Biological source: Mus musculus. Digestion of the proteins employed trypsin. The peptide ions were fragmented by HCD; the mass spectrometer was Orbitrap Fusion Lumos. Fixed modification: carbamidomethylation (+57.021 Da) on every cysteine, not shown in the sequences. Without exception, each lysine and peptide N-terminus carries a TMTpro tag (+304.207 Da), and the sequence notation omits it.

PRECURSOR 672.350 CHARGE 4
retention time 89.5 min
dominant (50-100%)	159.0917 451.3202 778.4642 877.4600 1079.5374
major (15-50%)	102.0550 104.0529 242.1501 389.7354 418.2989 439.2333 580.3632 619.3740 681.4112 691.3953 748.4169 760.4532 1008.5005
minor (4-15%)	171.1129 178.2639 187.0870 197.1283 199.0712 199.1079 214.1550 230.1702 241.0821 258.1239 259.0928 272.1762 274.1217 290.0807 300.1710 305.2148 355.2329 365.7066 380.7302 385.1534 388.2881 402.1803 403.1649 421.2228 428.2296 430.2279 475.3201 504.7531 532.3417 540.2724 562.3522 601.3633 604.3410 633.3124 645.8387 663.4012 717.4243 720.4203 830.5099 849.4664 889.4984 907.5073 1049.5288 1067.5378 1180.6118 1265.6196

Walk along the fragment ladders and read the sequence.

The neutral mass is 2685.371 Da for the 4+ precursor at m/z 672.350.

y ladder, starting at 19.018 for water plus a proton, read from the C-terminus:
y1 451.3202: +432.3024 = K(+304.21)
y2 580.3632: +129.0430 = E
y3 681.4112: +101.0480 = T
y4 778.4642: +97.0530 = P
y5 907.5073: +129.0431 = E
y6 1067.5378: +160.0305 = C(+57.02)
y7 1180.6118: +113.0740 = L/I
Delta (MH+ - last y): 1505.77 = an open gap

b series, read from the N-terminus, beginning at a proton (1.007):
b1 418.2989: +417.2916 = L/I with the terminal +304.21
b2 475.3201: +57.0212 = G
b3 532.3417: +57.0216 = G
b4 619.3740: +87.0323 = S
b5 748.4169: +129.0429 = E
b6 877.4600: +129.0431 = E
b7 1008.5005: +131.0405 = M
b8 1079.5374: +71.0369 = A
b9 1265.6196: +186.0822 = W

Given the precursor mass, the b ion at 1265.6196 and the y ion at 1180.6118 break bonds that are 241.15 apart: possibly L/I + Q

Reading, N- to C-terminus: LGGSEEMAW<gap 241.15>LCEPTEK (unresolved stretches are given as masses). Each L may be isoleucine.

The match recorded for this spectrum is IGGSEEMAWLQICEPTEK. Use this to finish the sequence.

Gap 241.15 -> LQ (241.143)
Calculated mass 2685.364 Da; observed 2685.371 Da.

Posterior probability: 0.99
Fragment annotation: Imm-E (102.06), Imm-M (104.05), Imm-W (159.09), internal-PT-CO (171.11), internal-PT (199.11), internal-LQ-CO (214.16), internal-EE-H2O (241.08), internal-LQ (242.15), internal-AW (258.12), internal-EE (259.09), internal-WL-CO (272.18), internal-IC (274.12), internal-CE (290.08), internal-WL (300.17), tag ion (305.21), internal-LQI (355.23), y4-H2O++ (380.73), internal-ICE-H2O (385.15), y4++ (389.74), internal-QIC (402.18), internal-ICE (403.16), b1 (418.30), internal-WLQ (428.23), y1 (451.32), b2 (475.32), b3 (532.34), y2-H2O (562.35), y2 (580.36), b4-H2O (601.36), b4 (619.37), y8-H2O++ (645.84), y3-H2O (663.40), y3 (681.41), a5 (720.42), b5 (748.42), y4-H2O (760.45), y4 (778.46), a6 (849.47), b6 (877.46), y5-H2O (889.50), y5 (907.51), b7 (1008.50), y6-H2O (1049.53), y6 (1067.54), b8 (1079.54), y7 (1180.61), b9 (1265.62)